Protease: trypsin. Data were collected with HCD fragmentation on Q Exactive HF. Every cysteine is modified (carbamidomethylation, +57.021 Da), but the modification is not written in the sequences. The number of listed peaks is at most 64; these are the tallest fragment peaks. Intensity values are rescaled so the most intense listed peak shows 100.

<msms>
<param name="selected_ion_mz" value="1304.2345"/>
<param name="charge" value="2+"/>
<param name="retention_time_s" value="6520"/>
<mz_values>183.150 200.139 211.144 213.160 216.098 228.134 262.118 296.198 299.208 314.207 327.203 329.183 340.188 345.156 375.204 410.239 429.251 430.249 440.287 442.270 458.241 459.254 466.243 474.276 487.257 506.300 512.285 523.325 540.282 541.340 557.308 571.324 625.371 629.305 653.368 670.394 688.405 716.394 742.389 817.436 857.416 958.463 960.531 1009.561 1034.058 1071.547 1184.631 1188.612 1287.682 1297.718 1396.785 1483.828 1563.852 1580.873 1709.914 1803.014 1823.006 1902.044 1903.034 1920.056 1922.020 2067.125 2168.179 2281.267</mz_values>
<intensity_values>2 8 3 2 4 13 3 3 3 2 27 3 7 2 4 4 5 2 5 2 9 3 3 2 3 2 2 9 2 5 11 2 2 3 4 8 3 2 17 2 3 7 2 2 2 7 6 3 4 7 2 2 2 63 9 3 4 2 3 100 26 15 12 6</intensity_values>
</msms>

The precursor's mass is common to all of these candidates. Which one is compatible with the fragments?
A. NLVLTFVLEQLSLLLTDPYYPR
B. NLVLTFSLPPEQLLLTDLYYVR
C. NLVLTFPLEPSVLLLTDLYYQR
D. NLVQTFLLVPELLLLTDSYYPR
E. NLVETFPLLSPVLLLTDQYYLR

C, namely NLVLTFPLEPSVLLLTDLYYQR. Match counts for b and y ions: 11 for A, 12 for B, 24 for C, 3 for D and 11 for E.

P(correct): 99%
Fragment matches: {"466.243": "y_3+", "629.305": "y_4+", "742.389": "y_5+", "857.416": "y_6+", "958.463": "y_7+", "1071.547": "y_8+", "1184.631": "y_9+", "1297.718": "y_10+", "1396.785": "y_11+", "1483.828": "y_12+", "1580.873": "y_13+", "1709.914": "y_14+", "1823.006": "y_15+", "1920.056": "y_16+", "960.531": "y_16++", "2067.125": "y_17+", "1034.058": "y_17++", "2168.179": "y_18+", "2281.267": "y_19+", "228.134": "b_2+", "327.203": "b_3+", "440.287": "b_4+", "541.340": "b_5+", "688.405": "b_6+", "1563.852": "y_13-NH3+", "1902.044": "y_16-H2O+", "1903.034": "y_16-NH3+", "523.325": "b_5-H2O+", "670.394": "b_6-H2O+", "200.139": "a_2+", "299.208": "a_3+", "183.150": "internal-PL-CO", "211.144": "internal-PL", "213.160": "internal-LV", "296.198": "internal-VLT-H2O", "314.207": "internal-VLT", "340.188": "internal-PLE", "487.257": "internal-FPLE"}